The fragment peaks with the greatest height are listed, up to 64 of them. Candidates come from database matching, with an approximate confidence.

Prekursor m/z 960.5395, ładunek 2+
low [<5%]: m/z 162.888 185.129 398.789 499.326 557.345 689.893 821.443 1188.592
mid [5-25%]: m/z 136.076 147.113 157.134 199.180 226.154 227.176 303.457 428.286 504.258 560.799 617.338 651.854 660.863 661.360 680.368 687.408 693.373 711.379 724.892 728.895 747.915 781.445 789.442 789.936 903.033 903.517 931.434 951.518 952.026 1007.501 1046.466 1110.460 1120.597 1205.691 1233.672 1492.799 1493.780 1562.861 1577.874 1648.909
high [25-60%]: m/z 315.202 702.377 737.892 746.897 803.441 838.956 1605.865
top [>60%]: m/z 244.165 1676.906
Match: DILHREGWLISTALAPK [0.99]
Modifications: none | Formula: C88H142N24O24 | Error: +0.8 ppm | Share of listed intensity explained: 83% | Bond coverage: 11 of 16 | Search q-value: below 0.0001 | Protein match: Spore peptidoglycan hydrolase (BATR1942_18690, A0ABN3ZFU9) | Residues: 231-247
Fragment assignments: 147.11 (y1) | 157.13 (int AL-CO) | 185.13 (int AL) | 199.18 (int IL-CO) | 226.15 (y2-H2O) | 227.18 (int IL) | 244.17 (y2) | 315.20 (y3) | 428.29 (y4) | 499.33 (y5) | 504.26 (b8++) | 560.80 (b9++) | 617.34 (b10++) | 651.85 (b11-H2O++) | 660.86 (b11++) | 661.36 (b11++ M+1) | 687.41 (y7) | 702.38 (b12-H2O++) | 711.38 (b12++) | 737.89 (b13-H2O++) | 746.90 (b13++) | 789.94 (y14++) | 803.44 (b14++) | 838.96 (b15++) | 903.03 (y16++) | 951.52 (precursor-H2O++) | 952.03 (precursor-NH3++) | 1007.50 (b8) | 1120.60 (b9) | 1233.67 (b10) | 1492.80 (b13) | 1577.87 (a14) | 1605.87 (b14) | 1648.91 (a15) | 1676.91 (b15)

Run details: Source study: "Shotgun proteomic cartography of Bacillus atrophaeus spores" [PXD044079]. The sample was taken from Bacillus atrophaeus ATCC 9372. Conditions of this sample: strain: ATCC 9372; material: spores; extract: SDS-PAGE single band, trypsin digest. Digest: trypsin. The mass spectrometer was Q Exactive HF.